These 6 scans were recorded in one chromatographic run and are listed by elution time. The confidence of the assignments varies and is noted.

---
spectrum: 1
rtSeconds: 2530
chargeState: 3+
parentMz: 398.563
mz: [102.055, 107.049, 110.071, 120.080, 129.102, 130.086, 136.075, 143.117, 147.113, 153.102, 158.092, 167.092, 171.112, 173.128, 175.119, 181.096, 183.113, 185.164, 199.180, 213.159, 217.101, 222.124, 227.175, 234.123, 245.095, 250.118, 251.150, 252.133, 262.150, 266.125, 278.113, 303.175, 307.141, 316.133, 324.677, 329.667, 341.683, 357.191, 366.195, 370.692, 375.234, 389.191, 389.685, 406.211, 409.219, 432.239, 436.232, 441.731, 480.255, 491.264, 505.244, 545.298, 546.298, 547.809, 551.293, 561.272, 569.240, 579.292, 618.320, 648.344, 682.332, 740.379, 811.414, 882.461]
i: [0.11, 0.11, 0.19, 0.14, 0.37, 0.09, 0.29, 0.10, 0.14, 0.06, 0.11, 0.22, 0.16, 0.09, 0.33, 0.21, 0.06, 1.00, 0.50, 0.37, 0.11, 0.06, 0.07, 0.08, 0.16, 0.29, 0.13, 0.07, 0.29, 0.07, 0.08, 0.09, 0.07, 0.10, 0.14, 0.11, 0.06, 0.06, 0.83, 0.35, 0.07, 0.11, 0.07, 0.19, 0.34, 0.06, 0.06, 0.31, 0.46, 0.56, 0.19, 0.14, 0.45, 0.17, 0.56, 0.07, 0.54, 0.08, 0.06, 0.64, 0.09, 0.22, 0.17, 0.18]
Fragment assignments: 185.164 [a2], 491.264 [y9^2+], 546.298 [y5], 213.159 [b2], 370.692 [y6^2+], 175.119 [y1], 441.731 [y8^2+], 740.379 [y6], 110.071 [Imm-H], 406.211 [y7^2+], 882.461 [y8], 811.414 [y7], 547.809 [y10^2+], 158.092 [y1-NH3], 375.234 [y3], 436.232 [internal VAAH(+57.02)]
Peptide: VLVAAH(+57.02)GNSLR (moderate, 75%); something unlisted (very weak, 25%)
Measured neutral mass: 1192.667 Da

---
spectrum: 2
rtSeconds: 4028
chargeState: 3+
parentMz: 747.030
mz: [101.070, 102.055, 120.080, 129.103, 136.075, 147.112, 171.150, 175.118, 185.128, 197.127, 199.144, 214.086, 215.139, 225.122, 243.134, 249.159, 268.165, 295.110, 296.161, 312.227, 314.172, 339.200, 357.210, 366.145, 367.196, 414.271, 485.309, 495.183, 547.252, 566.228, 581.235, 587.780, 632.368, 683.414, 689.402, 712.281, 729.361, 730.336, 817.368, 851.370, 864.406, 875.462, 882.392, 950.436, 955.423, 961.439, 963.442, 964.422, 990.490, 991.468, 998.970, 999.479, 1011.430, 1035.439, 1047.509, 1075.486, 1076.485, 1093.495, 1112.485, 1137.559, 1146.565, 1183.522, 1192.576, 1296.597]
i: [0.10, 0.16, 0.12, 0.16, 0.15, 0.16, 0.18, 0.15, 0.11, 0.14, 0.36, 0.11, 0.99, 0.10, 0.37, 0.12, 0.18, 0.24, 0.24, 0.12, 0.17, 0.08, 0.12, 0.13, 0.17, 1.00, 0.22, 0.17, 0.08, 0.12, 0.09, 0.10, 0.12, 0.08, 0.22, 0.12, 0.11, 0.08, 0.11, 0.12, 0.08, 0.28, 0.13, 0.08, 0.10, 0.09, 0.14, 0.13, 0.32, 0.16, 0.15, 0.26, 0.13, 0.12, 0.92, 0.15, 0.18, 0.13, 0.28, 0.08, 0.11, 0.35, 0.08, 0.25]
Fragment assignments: 414.271 [y4], 215.139 [a2], 1047.509 [y11], 243.134 [b2], 990.490 [y10], 875.462 [y9], 999.479 [y20^2+ isotope], 296.161 [b3-H2O], 485.309 [y5], 689.402 [y7], 268.165 [internal PGL], 1076.485 [b10-NH3], 314.172 [b3], 367.196 [b4-H2O], 129.103 [y1-H2O], 102.055 [a1], 147.112 [y1], 998.970 [y20^2+], 1075.486 [b10-H2O], 963.442 [y19^2+], 1093.495 [b10], 632.368 [y6], 120.080 [Imm-F], 729.361 [y15-H2O^2+], 1146.565 [y12], 185.128 [internal LA], 225.122 [b2-H2O], 101.070 [Imm-Q], 587.780 [b11-H2O^2+], 961.439 [b9-H2O], 1192.576 [b11], 339.200 [internal APGL], 547.252 [b10^2+]
Peptide: ELAAQGH(+57.02)NTNVGDEGGFAPGLK (moderate, 70%); something unlisted (very weak, 30%)
Measured neutral mass: 2238.068 Da

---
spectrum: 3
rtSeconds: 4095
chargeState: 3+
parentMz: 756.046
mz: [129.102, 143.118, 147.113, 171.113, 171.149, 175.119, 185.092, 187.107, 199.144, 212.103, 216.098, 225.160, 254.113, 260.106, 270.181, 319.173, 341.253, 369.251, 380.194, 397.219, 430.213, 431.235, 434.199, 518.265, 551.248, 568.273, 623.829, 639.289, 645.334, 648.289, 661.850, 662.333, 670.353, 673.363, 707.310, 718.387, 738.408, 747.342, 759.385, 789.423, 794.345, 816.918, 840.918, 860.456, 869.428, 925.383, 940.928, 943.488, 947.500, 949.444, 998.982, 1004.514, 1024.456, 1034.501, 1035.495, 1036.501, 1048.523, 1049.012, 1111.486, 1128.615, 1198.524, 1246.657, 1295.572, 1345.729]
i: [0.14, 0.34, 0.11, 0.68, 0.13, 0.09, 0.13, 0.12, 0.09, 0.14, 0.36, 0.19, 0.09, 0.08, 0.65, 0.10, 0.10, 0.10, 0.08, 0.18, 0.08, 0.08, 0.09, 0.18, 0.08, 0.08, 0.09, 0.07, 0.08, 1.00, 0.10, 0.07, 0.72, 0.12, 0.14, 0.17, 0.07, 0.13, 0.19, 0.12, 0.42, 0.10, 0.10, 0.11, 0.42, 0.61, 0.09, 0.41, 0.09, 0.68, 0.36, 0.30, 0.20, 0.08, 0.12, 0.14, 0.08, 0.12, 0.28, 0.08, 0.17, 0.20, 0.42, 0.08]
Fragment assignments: 171.113 [b2], 949.444 [y20^2+], 270.181 [b3], 869.428 [y19^2+], 998.982 [y21^2+], 216.098 [internal GSA], 143.118 [a2], 1004.514 [y12], 1246.657 [y14], 759.385 [y17^2+], 518.265 [y6], 718.387 [y8], 171.149 [internal VV-CO], 673.363 [y15^2+], 789.423 [y9], 860.456 [y10], 341.253 [a4], 840.918 [y18^2+], 369.251 [b4], 940.928 [y20-NH3^2+], 623.829 [y14^2+], 175.119 [y1], 199.144 [internal VV], 947.500 [y11], 430.213 [internal AVVC(+57.02)], 1345.729 [y15], 1048.523 [y22^2+], 260.106 [internal VC(+57.02)], 431.235 [y5]
Peptide: VAVVC(+57.02)GYGDVGK(+57.02)GSAASLSGAGAR (moderate, 75%); something unlisted (very weak, 25%)
Measured neutral mass: 2265.116 Da

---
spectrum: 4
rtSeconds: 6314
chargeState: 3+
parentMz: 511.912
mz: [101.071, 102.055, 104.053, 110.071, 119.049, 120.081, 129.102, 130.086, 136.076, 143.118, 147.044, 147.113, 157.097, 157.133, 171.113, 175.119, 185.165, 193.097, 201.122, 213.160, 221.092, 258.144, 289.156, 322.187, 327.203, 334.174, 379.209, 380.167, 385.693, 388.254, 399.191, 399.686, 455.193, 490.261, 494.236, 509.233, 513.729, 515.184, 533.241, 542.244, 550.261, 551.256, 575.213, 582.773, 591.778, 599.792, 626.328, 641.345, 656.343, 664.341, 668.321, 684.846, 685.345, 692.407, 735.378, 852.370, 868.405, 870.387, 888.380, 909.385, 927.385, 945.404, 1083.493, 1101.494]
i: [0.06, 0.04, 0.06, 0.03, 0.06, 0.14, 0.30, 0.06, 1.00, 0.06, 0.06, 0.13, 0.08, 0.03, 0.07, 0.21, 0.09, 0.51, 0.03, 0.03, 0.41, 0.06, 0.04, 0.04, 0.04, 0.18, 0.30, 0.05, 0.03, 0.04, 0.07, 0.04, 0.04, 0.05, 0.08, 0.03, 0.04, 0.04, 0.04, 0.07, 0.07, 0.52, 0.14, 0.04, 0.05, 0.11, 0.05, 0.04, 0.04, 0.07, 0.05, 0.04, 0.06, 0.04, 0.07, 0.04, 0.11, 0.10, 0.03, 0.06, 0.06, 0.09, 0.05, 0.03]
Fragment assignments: 136.076 [Imm-Y], 551.256 [y5], 193.097 [a2], 221.092 [b2], 379.209 [y3], 129.102 [internal VG-CO], 175.119 [y1], 334.174 [b3], 120.081 [Imm-F], 870.387 [b9], 185.165 [internal IV-CO], 945.404 [y9], 157.097 [internal VG], 494.236 [y4], 664.341 [y6], 735.378 [y7], 171.113 [internal GI], 542.244 [y11-H2O^2+], 927.385 [y9-H2O], 143.118 [internal GI-CO], 591.778 [y12-H2O^2+], 490.261 [b5], 1083.493 [y11-H2O], 533.241 [y5-H2O], 513.729 [y10-H2O^2+], 327.203 [internal GIVG], 322.187 [y2], 888.380 [y8], 213.160 [internal IV], 1101.494 [y11]
Peptide: YGIVGVGEAIGDGFR and an aluminium ion in place of three protons (+23.958 Da), position not fixed by the fragments (strong, 90%)
Measured neutral mass: 1532.714 Da

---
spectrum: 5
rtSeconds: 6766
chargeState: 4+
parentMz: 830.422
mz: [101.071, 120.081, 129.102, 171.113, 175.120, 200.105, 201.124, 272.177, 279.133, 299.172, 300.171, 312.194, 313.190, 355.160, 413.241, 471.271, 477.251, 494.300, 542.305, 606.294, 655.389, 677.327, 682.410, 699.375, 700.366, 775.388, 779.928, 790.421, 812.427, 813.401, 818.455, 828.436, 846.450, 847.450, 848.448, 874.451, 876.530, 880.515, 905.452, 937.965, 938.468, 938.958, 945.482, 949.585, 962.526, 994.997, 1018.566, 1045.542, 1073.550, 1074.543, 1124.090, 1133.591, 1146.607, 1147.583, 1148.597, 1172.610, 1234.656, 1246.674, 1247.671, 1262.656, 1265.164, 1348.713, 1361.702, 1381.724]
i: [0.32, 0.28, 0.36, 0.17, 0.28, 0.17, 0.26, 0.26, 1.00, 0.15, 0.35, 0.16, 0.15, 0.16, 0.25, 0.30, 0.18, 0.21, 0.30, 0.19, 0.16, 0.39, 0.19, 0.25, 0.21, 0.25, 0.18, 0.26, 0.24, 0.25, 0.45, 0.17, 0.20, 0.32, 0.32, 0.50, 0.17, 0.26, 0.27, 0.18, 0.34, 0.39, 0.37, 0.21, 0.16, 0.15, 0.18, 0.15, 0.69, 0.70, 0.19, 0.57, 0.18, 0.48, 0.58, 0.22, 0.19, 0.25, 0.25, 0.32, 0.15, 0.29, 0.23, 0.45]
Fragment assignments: 1073.550 [b10], 874.451 [b8], 677.327 [y6], 945.482 [b9], 129.102 [y1-H2O], 938.468 [y18^2+], 101.071 [Imm-Q], 905.452 [y8], 790.421 [y7], 775.388 [b7], 413.241 [b4-NH3], 1172.610 [b11], 606.294 [y5], 477.251 [y4], 312.194 [b3-NH3], 994.997 [y19^2+], 1045.542 [y20^2+], 299.172 [internal VAQ]
Peptide: KISTSEEVAQVGTISAN(+0.98)GDKQVGLDIAEAMQK (moderate, 70%); something unlisted (very weak, 30%)
Measured neutral mass: 3317.659 Da

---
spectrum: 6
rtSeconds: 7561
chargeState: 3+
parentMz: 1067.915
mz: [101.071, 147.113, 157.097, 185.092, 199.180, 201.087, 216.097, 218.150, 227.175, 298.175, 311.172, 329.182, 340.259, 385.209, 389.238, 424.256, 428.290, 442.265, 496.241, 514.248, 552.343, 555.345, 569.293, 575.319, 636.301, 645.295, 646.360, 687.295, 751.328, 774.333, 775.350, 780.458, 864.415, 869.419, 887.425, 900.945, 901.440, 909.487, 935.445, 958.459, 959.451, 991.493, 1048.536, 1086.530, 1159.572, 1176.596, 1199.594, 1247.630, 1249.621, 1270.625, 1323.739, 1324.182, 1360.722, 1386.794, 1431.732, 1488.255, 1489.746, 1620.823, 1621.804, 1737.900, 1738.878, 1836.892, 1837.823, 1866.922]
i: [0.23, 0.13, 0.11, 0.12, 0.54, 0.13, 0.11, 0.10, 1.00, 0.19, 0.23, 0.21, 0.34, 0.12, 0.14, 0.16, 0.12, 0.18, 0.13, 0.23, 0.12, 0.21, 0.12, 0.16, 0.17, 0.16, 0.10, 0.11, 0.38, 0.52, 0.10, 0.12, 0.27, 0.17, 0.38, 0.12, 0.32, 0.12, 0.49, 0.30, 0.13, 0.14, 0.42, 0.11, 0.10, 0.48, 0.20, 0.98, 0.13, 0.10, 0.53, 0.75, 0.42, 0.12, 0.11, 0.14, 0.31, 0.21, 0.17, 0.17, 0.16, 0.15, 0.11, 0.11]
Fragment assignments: 227.175 [b2], 1324.182 [y23^2+], 199.180 [a2], 340.259 [b3], 101.071 [Imm-Q], 311.172 [internal LSQ-H2O], 555.345 [b5], 329.182 [internal LSQ], 442.265 [internal LLSQ], 575.319 [y4], 1738.878 [y15], 389.238 [y3], 1488.255 [y26^2+], 147.113 [y1], 552.343 [internal PDLLL], 1431.732 [y25^2+], 646.360 [y5]
Peptide: LLLSQPDLLLLDEPTN(+0.98)HLDAETIAWLEK (weak, 50%); LLLSQPDLLLLDEPTNHLDAETIAWLEK with an M+1 precursor (weak, 40%)
A deamidated peptide is hard to tell from a heavier isotope of the unmodified one.
Measured neutral mass: 3200.723 Da

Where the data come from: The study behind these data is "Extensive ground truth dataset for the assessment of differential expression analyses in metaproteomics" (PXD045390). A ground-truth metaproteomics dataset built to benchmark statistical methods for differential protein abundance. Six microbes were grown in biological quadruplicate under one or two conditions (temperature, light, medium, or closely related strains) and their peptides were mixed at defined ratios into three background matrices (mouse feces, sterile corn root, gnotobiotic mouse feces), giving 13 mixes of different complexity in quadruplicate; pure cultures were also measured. Cleaved with trypsin. Run on Orbitrap Exploris 480, fragmented with HCD.